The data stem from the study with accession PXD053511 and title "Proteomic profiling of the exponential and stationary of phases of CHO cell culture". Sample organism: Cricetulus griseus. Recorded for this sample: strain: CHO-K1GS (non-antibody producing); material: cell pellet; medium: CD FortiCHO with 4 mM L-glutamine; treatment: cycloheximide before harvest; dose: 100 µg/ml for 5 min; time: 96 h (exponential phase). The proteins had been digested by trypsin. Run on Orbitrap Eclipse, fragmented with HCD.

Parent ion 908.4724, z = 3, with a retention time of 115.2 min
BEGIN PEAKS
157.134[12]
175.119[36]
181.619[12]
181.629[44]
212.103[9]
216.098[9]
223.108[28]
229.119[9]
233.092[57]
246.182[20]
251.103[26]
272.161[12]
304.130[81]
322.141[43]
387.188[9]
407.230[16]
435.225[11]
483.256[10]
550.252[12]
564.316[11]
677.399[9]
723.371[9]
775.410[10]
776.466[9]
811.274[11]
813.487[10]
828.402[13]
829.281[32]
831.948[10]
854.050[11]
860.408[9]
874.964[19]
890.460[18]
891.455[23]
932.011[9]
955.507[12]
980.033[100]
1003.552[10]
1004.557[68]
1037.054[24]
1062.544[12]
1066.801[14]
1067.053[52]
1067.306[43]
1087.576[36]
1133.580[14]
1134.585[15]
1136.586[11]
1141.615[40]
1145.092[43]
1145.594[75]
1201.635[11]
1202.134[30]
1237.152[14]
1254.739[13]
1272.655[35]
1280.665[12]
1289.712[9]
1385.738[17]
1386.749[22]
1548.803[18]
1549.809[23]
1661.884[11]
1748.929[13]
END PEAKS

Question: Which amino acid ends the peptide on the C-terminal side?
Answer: The residue is lysine (K).

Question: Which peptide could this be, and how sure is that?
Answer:
1. YSALDTNPLSLYIMHPFWNTIVK, 99%

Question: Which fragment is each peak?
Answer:
ion	m/z
y16^2+	980.033
b3-H2O	304.130
y19^2+ isotope	1145.594
y8	1004.557
b2-H2O	233.092
b3	322.141
y19^2+	1145.092
y9	1141.615
y18^2+	1087.576
y10	1272.655
y20^2+ isotope	1202.134
a2	223.108
b2	251.103
y17^2+	1037.054
y12 isotope	1549.809
y11 isotope	1386.749
y2	246.182
y14^2+	874.964
y12	1548.803
y11	1385.738
a4	407.230
y21^2+	1237.152
y14	1748.929
SAL internal	272.161
b5	550.252
y22^2+	1280.665
y19-NH3^2+	1136.586
y13	1661.884
y20^2+	1201.635
b4	435.225
SALD internal	387.188
LD internal	229.119
TN internal	216.098
NP internal	212.103

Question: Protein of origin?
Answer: Ethanolaminephosphotransferase 1 (Selenoi, A0A9J7HWM3), residues 20 to 42; the same sequence is also encoded elsewhere (other genes: 2).